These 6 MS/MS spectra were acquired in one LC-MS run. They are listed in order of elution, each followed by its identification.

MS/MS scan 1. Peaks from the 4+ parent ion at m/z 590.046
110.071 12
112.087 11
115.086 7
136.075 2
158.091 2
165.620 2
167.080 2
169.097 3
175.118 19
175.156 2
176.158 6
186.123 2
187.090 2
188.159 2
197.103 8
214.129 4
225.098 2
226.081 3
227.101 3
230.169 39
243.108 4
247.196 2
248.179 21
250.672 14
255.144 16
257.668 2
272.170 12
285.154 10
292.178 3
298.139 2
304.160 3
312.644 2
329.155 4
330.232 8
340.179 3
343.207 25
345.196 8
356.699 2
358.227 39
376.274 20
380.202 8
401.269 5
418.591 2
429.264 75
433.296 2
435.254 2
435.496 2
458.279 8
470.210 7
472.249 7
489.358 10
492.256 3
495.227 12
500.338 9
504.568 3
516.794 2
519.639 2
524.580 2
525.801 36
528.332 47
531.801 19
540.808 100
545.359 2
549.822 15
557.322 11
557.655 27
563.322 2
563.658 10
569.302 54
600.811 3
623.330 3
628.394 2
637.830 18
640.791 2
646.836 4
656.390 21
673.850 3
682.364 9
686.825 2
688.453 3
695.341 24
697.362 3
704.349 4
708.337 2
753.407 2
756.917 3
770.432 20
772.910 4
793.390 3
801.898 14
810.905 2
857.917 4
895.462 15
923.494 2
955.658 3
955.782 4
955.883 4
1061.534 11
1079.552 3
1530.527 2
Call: (tmt)-QAVQNVDGRPS(ph)PTQPEAPR isolated at M+1 (prob. 0.99)
Elemental formula: C93[13C]4H160N30[15N]O35P
Cleavages seen: 13 of 18
Protein's organism: Chlamydomonas reinhardtii
Stretches of unproven order: V6-D7, G8-S11, P12-T13
Marked peaks:
175.118	y1
272.170	y2
343.207	y3
472.249	y4
569.302	y5
285.154	y5(2+)
697.362	y6
895.462	y8
686.825	y12(2+)
358.227	b1
429.264	b2
528.332	b3
656.390	b4
770.432	b5
158.091	y1-NH3
255.144	y2-NH3
340.179	y6-H2O(2+)
1061.534	y10-H3PO4
637.830	y12-H3PO4(2+)
695.341	y13-H3PO4(2+)
801.898	y15-H3PO4(2+)
753.407	b5-NH3
682.364	b11-H3PO4(2+)
330.232	a1
401.269	a2
500.338	a3
628.394	a4
169.097	internal AP
214.129	internal GR
227.101	internal PE
243.108	internal QN
298.139	internal PEA
329.155	internal DGR
112.087	R-NH3 immonium
230.169	whole tag

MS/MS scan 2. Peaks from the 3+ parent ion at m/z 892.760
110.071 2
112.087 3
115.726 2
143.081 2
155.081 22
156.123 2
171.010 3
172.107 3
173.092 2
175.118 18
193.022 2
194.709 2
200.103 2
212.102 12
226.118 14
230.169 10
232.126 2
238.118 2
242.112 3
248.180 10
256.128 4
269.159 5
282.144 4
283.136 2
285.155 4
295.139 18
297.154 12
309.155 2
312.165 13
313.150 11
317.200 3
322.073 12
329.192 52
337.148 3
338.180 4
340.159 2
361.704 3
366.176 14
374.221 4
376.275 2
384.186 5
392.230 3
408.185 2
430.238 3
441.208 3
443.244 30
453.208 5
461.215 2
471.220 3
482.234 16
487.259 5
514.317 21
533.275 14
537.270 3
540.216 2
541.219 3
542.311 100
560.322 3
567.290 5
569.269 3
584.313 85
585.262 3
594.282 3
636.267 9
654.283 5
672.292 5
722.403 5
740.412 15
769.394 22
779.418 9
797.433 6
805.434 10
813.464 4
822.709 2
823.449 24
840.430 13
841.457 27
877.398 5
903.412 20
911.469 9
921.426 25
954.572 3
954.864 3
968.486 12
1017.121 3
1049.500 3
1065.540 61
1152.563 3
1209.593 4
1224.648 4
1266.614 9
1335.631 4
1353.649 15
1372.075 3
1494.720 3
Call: (tmt)-SGS(ph)VPTTPGGTASGGSPGAAGQPGTPGR isolated at M+1 (prob. 0.90)
Elemental formula: C104[13C]4H177N33[15N]O43P
Cleavages seen: 17 of 27
Protein's organism: Chlamydomonas reinhardtii
Stretches of unproven order: V4-A12, G21-Q22, P26-G27
Marked peaks:
175.118	y1
329.192	y3
430.238	y4
487.259	y5
584.313	y6
769.394	y8
840.430	y9
911.469	y10
968.486	y11
1065.540	y12
533.275	y12(2+)
1152.563	y13
1209.593	y14
1266.614	y15
1353.649	y16
317.200	b1
374.221	b2
541.219	b3
312.165	y3-NH3
567.290	y6-NH3
1335.631	y16-H2O
443.244	b3-H3PO4
542.311	b4-H3PO4
740.412	b6-H3PO4
841.457	b7-H3PO4
921.426	b7-H2O
1224.648	b12-H3PO4
143.081	internal AA
155.081	internal PG
173.092	internal TA
200.103	internal GAA
212.102	internal PGG
226.118	internal QP
238.118	internal TPG-H2O
242.112	internal GSP
256.128	internal TPG
297.154	internal PGAA
313.150	internal TPGG
340.159	internal GQPG
384.186	internal QPGT
471.220	internal PGGTAS
482.234	internal PGAAGQ
112.087	R-NH3 immonium
230.169	whole tag

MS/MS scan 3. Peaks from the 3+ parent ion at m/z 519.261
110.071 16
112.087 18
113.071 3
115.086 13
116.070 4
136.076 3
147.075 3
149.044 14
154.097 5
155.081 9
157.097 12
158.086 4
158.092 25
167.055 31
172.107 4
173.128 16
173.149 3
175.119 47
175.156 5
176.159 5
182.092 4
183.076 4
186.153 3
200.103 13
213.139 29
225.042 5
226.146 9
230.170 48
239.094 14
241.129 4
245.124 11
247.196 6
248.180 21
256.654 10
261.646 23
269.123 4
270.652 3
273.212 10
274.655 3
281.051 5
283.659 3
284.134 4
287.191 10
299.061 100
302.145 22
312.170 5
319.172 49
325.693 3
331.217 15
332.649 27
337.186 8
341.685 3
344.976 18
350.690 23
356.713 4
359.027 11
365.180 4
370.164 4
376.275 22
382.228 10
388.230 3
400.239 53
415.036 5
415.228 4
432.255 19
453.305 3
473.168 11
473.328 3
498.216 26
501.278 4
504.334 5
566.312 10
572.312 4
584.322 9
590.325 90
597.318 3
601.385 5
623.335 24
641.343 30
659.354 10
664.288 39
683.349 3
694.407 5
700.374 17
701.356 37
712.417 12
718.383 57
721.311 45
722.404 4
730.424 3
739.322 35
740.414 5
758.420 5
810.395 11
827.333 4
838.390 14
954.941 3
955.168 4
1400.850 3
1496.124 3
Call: (tmt)-TS(ph)PSGVQASIGSR (prob. 0.99)
Elemental formula: C58[13C]4H108N18[15N]O25P
Cleavages seen: 8 of 12
Protein's organism: Chlamydomonas reinhardtii
Stretches of unproven order: P3-G5, A8-S9, G11-S12
Marked peaks:
175.119	y1
319.172	y3
432.255	y4
590.325	y6
718.383	y7
331.217	b1
498.216	b2
739.322	b5
838.390	b6
158.092	y1-NH3
245.124	y2-NH3
302.145	y3-NH3
415.228	y4-NH3
501.278	y5-H2O
572.312	y6-H2O
700.374	y7-H2O
701.356	y7-NH3
350.690	y7-H2O(2+)
400.239	b2-H3PO4
584.322	b4-H3PO4
664.288	b4-H2O
641.343	b5-H3PO4
721.311	b5-H2O
740.414	b6-H3PO4
810.395	a6
157.097	internal GV
172.107	internal QA-CO
200.103	internal QA
112.087	R-NH3 immonium
230.170	whole tag

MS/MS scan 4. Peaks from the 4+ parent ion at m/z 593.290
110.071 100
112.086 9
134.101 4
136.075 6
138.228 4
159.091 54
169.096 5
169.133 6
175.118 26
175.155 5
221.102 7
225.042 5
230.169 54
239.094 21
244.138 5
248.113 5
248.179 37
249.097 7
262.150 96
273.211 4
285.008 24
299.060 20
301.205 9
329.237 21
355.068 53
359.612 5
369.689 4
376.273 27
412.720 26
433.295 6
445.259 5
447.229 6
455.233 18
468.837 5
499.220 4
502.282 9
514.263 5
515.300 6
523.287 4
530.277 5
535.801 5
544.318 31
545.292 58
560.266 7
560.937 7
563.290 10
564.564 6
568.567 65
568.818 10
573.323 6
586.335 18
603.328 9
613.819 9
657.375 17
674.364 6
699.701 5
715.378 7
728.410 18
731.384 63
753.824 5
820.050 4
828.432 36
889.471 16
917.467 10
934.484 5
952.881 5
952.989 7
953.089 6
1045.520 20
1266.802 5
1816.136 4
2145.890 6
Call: (tmt)-AGSGTAGWQHPVS(ph)PPRPDSR isolated at M+1 (prob. 0.99)
Elemental formula: C96[13C]4H155N31[15N]O33P
Cleavages seen: 11 of 19
Protein's organism: Chlamydomonas reinhardtii
Stretches of unproven order: G2-S3, H10-S13, P14-D18
Marked peaks:
175.118	y1
262.150	y2
412.720	y7(2+)
301.205	b1
445.259	b3
502.282	b4
603.328	b5
674.364	b6
731.384	b7
917.467	b8
1045.520	b9
244.138	y2-H2O
447.229	y8-H3PO4(2+)
545.292	y10-H3PO4(2+)
613.819	y11-H3PO4(2+)
273.211	a1
889.471	a8
563.290	internal PPRPD
110.071	H immonium
112.086	R-NH3 immonium
159.091	W immonium
230.169	whole tag

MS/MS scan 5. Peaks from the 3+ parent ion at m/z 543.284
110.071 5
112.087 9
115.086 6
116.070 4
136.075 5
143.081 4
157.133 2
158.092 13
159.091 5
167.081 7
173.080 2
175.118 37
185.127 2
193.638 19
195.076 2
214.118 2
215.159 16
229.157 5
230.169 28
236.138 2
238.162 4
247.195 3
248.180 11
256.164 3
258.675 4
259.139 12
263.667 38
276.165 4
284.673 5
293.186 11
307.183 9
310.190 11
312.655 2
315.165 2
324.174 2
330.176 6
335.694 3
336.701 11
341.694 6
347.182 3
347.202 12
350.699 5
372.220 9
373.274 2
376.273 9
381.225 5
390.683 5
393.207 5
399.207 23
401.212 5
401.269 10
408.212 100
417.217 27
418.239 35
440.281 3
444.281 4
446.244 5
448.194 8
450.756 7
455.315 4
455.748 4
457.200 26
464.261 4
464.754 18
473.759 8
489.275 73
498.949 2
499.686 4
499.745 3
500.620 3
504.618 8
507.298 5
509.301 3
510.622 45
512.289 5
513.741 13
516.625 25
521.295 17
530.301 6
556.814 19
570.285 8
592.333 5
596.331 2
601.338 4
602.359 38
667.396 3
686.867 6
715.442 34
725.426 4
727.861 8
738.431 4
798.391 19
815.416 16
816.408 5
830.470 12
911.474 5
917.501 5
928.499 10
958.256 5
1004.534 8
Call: (tmt)-RAS(ph)SSDLLAAATR (prob. 0.99)
Elemental formula: C61[13C]4H116N20[15N]O25P
Cleavages seen: 12 of 12
Protein's organism: Chlamydomonas reinhardtii
Stretches of unproven order: none
Marked peaks:
175.118	y1
276.165	y2
347.202	y3
418.239	y4
489.275	y5
602.359	y6
715.442	y7
830.470	y8
917.501	y9
1004.534	y10
193.638	b1(2+)
229.157	b2(2+)
312.655	b3(2+)
457.200	b6(2+)
513.741	b7(2+)
570.285	b8(2+)
158.092	y1-NH3
259.139	y2-NH3
330.176	y3-NH3
401.212	y4-NH3
236.138	y5-H2O(2+)
440.281	b2-NH3
263.667	b3-H3PO4(2+)
307.183	b4-H3PO4(2+)
350.699	b5-H3PO4(2+)
390.683	b5-H2O(2+)
815.416	b6-H3PO4
408.212	b6-H3PO4(2+)
448.194	b6-H2O(2+)
928.499	b7-H3PO4
464.754	b7-H3PO4(2+)
521.295	b8-H3PO4(2+)
556.814	b9-H3PO4(2+)
592.333	b10-H3PO4(2+)
510.622	p-H3PO4(3+)
115.086	internal AA-CO
143.081	internal AA
157.133	internal LA-CO
185.127	internal LA
214.118	internal AAA
256.164	internal LAA
315.165	internal AAAT
112.087	R-NH3 immonium
230.169	whole tag

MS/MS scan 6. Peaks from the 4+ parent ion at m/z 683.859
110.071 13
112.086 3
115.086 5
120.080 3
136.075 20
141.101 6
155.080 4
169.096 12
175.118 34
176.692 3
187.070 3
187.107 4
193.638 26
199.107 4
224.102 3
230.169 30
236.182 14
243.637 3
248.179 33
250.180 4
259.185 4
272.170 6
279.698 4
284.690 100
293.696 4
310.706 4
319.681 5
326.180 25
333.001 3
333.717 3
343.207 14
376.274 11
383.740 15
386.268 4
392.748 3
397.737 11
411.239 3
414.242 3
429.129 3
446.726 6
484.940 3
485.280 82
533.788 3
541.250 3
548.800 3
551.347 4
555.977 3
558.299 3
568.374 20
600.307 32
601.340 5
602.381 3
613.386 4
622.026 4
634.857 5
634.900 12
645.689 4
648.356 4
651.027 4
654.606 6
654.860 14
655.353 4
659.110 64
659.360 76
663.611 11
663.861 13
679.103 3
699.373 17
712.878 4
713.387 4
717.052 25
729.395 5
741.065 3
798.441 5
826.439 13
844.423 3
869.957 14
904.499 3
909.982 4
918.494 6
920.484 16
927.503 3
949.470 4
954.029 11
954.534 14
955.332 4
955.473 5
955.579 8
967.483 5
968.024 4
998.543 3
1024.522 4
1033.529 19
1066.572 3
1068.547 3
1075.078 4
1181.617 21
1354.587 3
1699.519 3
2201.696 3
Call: (tmt)-RLS(ph)PETSNLSRPGSAAVVDAAPAR isolated at M+1 (prob. 0.99)
Elemental formula: C109[13C]4H193N35[15N]O40P
Cleavages seen: 15 of 23
Protein's organism: Chlamydomonas reinhardtii
Stretches of unproven order: P4-E5, N8-L9, S10-R11, P12-A16, P22-A23
Marked peaks:
175.118	y1
343.207	y3
414.242	y4
485.280	y5
600.307	y6
699.373	y7
798.441	y8
1181.617	y13
712.878	y15(2+)
826.439	y17(2+)
869.957	y18(2+)
920.484	y19(2+)
1033.529	y21(2+)
386.268	b1
193.638	b1(2+)
250.180	b2(2+)
446.726	b5(2+)
967.483	b16(2+)
326.180	y3-NH3
533.788	y12-H2O(2+)
1024.522	y21-H2O(2+)
568.374	b3-H3PO4
284.690	b3-H3PO4(2+)
397.737	b5-H3PO4(2+)
548.800	b8-H3PO4(2+)
844.423	b13-NH3(2+)
918.494	b16-H3PO4(2+)
968.024	b17-H3PO4(2+)
1075.078	b19-H3PO4(2+)
659.110	p-H3PO4(4+)
679.103	p-H2O(4+)
141.101	internal AP-CO
155.080	internal PG
169.096	internal AP
187.070	internal DA
112.086	R-NH3 immonium
230.169	whole tag
659.360	p-H3PO4(4+) M+1

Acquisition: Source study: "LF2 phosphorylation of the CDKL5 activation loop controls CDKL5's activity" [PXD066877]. The biological material was derived from Chlamydomonas reinhardtii. Flagella proteins separated by SDS-PAGE, in-gel trypsin digestion, TMT 6-plex labelling, high-pH reversed-phase fractionation (8 fractions) or Fe-NTA phosphopeptide enrichment; nanoLC C18 on Q Exactive Plus or Orbitrap Fusion. Conditions of this sample: method: TMT 6-plex, Q Exactive Plus. The proteins had been digested by trypsin. Dissociation method: HCD.